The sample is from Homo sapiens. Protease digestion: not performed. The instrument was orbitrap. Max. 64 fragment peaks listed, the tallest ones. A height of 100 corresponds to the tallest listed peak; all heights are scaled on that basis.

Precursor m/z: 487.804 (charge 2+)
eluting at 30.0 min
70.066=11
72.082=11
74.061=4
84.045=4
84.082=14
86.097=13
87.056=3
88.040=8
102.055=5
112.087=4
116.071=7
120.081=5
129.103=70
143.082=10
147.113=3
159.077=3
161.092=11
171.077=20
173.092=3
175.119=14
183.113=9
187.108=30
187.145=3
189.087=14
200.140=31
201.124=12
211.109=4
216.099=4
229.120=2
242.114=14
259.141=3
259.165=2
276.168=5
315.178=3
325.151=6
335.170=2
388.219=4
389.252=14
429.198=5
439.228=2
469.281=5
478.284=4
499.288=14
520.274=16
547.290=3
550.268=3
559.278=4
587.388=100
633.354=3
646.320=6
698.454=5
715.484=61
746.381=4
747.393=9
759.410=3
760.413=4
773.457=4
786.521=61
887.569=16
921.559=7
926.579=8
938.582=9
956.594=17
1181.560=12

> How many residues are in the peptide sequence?
The peptide has 9 residues.

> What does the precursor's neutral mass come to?
973.593 Da, obtained as 2 × (m/z − 1.00728).

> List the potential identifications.
STAKVVLTR
Posterior probability: 99%
Other contenders: none

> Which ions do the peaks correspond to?
72.08 = imm. V, 74.06 = imm. T, 84.08 = imm. K-17, 86.10 = imm. L/I, 112.09 = imm. R-17, 161.09 = a2, 171.08 = b2-18, 173.09 = int. TA, 175.12 = y1, 189.09 = b2, 200.14 = int. AK, 242.11 = b3-18, 259.14 = y2-17, 276.17 = y2, 388.22 = b4, 389.25 = y3, 469.28 = b5-18, 587.39 = y5, 698.45 = y6-17, 715.48 = y6, 786.52 = y7, 887.57 = y8

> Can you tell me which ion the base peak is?
The peak at m/z 587.388 is assigned to y5, which represents the last 5 residues (VVLTR), charge 1+.

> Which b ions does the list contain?
b2 and b4.

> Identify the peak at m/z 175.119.
m/z 175.119 is identified as y1, representing the last residue (R), charge 1+.